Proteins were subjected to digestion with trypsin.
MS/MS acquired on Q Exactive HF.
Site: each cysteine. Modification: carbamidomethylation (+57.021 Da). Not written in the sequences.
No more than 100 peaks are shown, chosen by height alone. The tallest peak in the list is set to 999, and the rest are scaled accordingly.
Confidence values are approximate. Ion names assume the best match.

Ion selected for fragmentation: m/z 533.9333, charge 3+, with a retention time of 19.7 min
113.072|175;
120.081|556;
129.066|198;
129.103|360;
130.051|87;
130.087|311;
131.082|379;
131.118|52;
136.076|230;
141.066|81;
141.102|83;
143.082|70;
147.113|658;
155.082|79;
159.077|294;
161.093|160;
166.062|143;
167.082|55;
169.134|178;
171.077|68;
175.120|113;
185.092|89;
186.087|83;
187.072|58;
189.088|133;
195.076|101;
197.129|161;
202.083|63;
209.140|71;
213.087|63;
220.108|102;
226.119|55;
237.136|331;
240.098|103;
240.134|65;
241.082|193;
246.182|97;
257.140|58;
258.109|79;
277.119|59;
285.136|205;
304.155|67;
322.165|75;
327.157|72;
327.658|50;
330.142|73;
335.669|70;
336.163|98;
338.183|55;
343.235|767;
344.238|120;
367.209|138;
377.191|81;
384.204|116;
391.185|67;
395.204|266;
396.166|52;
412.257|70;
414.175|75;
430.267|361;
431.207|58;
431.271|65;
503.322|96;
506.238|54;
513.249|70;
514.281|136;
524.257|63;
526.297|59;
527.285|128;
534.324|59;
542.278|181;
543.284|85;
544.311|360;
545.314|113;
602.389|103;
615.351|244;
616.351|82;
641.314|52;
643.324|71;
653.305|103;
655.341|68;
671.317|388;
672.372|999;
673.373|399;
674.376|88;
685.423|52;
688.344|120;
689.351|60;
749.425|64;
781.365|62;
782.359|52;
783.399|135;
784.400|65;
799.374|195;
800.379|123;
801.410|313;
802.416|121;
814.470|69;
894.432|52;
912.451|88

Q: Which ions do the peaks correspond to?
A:
120.081	imm F
129.066	internal GA
129.103	y_1-H2O
130.087	y_1-NH3
131.082	a_2
141.066	b_2-H2O
147.113	y_1
159.077	b_2
167.082	internal SP-H2O
169.134	internal PV-CO
185.092	internal SP
186.087	internal AN
187.072	internal EG
197.129	internal PV
202.083	internal NS
209.140	internal VH-CO
237.136	internal VH
240.098	internal EQ-H2O
240.134	b_3-H2O
246.182	y_2
257.140	internal HF-CO
258.109	internal EQ
277.119	internal FE
285.136	internal HF
327.157	b_6-H2O^2
327.658	b_6-H2O^2 iso1
330.142	internal GANS
336.163	b_6^2
338.183	internal TVH
343.235	y_3
344.238	y_3 iso1
367.209	a_4
377.191	b_4-H2O
384.204	internal VHF
391.185	b_7-H2O^2
395.204	b_4
412.257	y_4-H2O
430.267	y_4
431.271	y_4 iso1
513.249	internal VHFE
514.281	a_5
526.297	y_5-H2O
527.285	y_5-NH3
542.278	b_5
543.284	b_5 iso1
544.311	y_5
545.314	y_5 iso1
615.351	y_6
616.351	y_6 iso1
643.324	a_6
653.305	b_6-H2O
655.341	y_7-NH3
671.317	b_6
672.372	y_7
673.373	y_7 iso1
674.376	y_7 iso2
781.365	b_7-H2O
783.399	y_8-H2O
784.400	y_8-H2O iso1
799.374	b_7
800.379	b_7 iso1
801.410	y_8
802.416	y_8 iso1
912.451	y_9-NH3

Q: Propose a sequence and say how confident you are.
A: GTVHFEQEGANSPVK
ID confidence: secure, 99%

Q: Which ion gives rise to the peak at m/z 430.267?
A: What appears at m/z 430.267 is y_4, namely the last 4 residues (SPVK), charge 1+.

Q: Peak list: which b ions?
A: b2, b4, b5, b6 and b7.

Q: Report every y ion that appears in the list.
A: y1, y2, y3, y4, y5, y6, y7 and y8.